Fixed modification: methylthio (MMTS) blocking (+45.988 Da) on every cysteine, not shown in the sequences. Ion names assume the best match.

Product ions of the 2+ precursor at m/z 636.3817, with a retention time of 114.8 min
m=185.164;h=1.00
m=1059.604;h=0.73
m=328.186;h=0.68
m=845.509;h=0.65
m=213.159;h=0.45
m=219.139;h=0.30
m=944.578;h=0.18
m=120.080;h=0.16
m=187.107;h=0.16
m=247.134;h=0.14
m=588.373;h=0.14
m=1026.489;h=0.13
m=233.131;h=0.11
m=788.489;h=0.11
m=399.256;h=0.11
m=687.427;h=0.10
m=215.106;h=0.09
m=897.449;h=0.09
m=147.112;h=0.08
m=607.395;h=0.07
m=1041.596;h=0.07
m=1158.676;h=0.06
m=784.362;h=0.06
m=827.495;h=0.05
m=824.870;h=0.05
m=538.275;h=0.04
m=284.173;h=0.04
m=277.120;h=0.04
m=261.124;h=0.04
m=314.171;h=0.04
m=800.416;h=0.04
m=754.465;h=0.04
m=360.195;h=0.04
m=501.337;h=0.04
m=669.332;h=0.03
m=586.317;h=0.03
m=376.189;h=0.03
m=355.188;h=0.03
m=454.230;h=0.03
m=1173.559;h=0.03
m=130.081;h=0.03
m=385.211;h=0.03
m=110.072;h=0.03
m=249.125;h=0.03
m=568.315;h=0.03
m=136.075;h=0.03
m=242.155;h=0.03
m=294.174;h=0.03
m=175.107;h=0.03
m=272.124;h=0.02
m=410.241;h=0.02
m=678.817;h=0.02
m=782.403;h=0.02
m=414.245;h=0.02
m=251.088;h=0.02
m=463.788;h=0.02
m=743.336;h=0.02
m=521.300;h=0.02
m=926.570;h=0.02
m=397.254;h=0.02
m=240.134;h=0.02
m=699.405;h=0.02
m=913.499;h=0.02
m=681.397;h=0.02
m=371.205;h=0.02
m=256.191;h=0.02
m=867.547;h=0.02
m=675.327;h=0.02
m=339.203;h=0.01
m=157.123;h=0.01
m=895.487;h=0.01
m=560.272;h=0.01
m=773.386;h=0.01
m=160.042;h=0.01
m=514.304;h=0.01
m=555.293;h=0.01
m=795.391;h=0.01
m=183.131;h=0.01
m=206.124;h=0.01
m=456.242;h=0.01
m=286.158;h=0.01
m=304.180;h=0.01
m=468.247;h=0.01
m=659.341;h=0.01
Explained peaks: 147.112 [y1 +K], 501.337 [y4 +QLL], 588.373 [y5 +S], 788.489 [y7 +TV], 845.509 [y8 +G], 944.578 [y9 +V], 1059.604 [y10 +D], 1158.676 [y11 +V], 213.159 [b2 +LV], 328.186 [b3 +D], 827.495 [y8-H2O], 926.570 [y9-H2O], 463.788 [y9-H2O++], 1041.596 [y10-H2O], 521.300 [y10-H2O++], 185.164 [a2], 187.107 [int(VS)], 272.124 [int(DVG)], 314.171 [int(VDV)]
Interpretation: LVDVGTVSQLLK
How sure: 99%
Modifications: none
Elemental formula: C57H102N14O18
Calculated monoisotopic mass: 1270.7497 Da
Matched intensity: 63%
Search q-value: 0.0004
Source protein: Sulfurtransferase (HPBE_LOCUS18672, A0A183G9P4)
Precursor neutral mass: 1270.749 Da
Residues the ladder does not order: T6-V7, Q9-L11

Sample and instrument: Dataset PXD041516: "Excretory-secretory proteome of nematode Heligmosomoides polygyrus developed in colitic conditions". The sample is from Heligmosomoides polygyrus bakeri. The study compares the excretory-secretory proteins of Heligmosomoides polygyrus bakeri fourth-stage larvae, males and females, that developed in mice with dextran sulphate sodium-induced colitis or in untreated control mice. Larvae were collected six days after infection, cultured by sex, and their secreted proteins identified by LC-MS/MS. Conditions of this sample: material: excretory-secretory products; time: L4 stage (6 days post infection). Digestion was done with trypsin. Spectra from LTQ Orbitrap Elite.